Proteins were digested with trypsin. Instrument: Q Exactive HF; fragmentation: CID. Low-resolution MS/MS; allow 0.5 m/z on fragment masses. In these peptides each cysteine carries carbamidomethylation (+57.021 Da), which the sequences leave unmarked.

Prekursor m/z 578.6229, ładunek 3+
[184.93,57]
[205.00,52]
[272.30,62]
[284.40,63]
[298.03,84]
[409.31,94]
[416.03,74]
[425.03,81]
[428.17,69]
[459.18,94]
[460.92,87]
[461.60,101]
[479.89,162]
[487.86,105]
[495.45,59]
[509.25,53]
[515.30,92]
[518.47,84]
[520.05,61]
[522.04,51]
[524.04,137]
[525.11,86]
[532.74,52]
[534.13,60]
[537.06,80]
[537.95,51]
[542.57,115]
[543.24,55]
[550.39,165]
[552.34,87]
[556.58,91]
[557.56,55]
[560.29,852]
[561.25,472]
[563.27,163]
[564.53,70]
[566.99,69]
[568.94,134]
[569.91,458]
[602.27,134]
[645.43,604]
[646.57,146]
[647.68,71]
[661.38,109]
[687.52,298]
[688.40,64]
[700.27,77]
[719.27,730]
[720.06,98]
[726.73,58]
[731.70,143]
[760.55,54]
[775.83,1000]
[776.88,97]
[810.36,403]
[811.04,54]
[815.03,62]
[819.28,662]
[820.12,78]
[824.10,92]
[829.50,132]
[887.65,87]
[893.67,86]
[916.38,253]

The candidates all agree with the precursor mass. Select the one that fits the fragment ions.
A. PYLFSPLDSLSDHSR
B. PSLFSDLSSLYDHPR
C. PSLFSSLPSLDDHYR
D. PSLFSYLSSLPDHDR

Option B: PSLFSDLSSLYDHPR. Matched b and y ion counts: 4 for A, 18 for B, 11 for C and 10 for D.

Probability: 99%
What each peak is:
  184.93 b2
  272.30 y2
  298.03 b3
  409.31 y3
  487.86 y8^2
  524.04 y4 or b10^2
  602.27 y10^2
  645.43 y11^2
  687.52 y5
  688.40 y5 isotope
  719.27 y12^2
  760.55 b7
  775.83 y13^2
  819.28 y14^2